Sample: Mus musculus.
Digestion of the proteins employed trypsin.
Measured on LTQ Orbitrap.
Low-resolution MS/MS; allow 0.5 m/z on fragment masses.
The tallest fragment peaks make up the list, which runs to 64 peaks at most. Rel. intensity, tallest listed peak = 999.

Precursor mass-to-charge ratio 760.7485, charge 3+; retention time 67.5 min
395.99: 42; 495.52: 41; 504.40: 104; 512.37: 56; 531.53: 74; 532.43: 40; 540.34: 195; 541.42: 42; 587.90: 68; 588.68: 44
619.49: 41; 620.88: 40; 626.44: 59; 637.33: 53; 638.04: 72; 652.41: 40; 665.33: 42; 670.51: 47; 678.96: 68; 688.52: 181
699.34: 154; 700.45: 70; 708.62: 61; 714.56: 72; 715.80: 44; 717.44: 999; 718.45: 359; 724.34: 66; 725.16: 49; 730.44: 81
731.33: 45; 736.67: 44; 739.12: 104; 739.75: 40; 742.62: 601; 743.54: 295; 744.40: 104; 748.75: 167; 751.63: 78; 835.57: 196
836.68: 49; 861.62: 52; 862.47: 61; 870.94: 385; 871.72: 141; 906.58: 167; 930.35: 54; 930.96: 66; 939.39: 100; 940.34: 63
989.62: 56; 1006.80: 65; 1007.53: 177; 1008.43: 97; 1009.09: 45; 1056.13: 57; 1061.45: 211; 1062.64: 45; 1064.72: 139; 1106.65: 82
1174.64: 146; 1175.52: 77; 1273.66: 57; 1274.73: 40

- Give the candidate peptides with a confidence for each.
    ALAFHPVEPVLVTASEDHTLK(+6.02) [99%]

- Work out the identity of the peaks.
  y16²⁺ 870.94
b10 1061.45
y7 835.57
b5 540.34
y9 1007.53
y8 906.58
b11 1174.64
b20²⁺ 1064.72
y4 504.40
y17²⁺ 939.39
y9 M+1 1008.43
y10 1106.65
y6-H2O 730.44
b11 M+1 1175.52
b10²⁺ 531.53
b11²⁺ 587.90
b12 1273.66
y9-H2O 989.62
y7 M+1 836.68
y6-H2O M+1 731.33
b10 M+1 1062.64
b7 736.67
b5 M+1 541.42
b12 M+1 1274.73

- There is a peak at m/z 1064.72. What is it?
  Ion b20²⁺ is the peak at m/z 1064.72: the first 20 residues (ALAFHPVEPVLVTASEDHTL), charge 2+.

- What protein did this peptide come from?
  Striatin-3 (Strn3, Q9ERG2), residues 484 to 504.

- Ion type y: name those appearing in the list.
  y4, y7, y8, y9, y10, y16 and y17.